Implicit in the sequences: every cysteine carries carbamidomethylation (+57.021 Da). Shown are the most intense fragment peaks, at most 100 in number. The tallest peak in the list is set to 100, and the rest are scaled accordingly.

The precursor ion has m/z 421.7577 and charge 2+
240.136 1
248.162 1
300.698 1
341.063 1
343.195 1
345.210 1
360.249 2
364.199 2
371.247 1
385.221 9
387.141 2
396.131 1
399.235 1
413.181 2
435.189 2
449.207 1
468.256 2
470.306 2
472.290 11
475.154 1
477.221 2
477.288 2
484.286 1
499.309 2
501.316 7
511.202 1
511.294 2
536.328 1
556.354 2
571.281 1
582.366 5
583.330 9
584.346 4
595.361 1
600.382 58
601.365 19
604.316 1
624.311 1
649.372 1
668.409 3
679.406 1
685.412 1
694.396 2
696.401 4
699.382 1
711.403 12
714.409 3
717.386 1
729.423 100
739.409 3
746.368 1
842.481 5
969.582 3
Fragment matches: y2 (248.162) | y3 (345.210) | y4 (501.316) | y5 (600.382) | y5++ (300.698) | y6 (729.423) | b5 (595.361) | b6 (696.401) | y4-NH3 (484.286) | y5-H2O (582.366) | y6-H2O (711.403) | a6 (668.409) | internal-EVR (385.221)
Peptide call: IEVRPTK (0.99)
Modifications: none; Precursor error: -1.5 ppm; Protein match: NADP-dependent 3-hydroxy acid dehydrogenase YdfG (SAMN05444388_11671, A0A1M5VA69); Protein positions: 226-232; Organism: Flavobacterium johnsoniae; Measured neutral mass: 841.501 Da

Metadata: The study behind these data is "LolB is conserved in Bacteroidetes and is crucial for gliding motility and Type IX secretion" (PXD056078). Source organism: Flavobacterium johnsoniae. The peptides result from digestion with trypsin. The instrument was timsTOF Pro.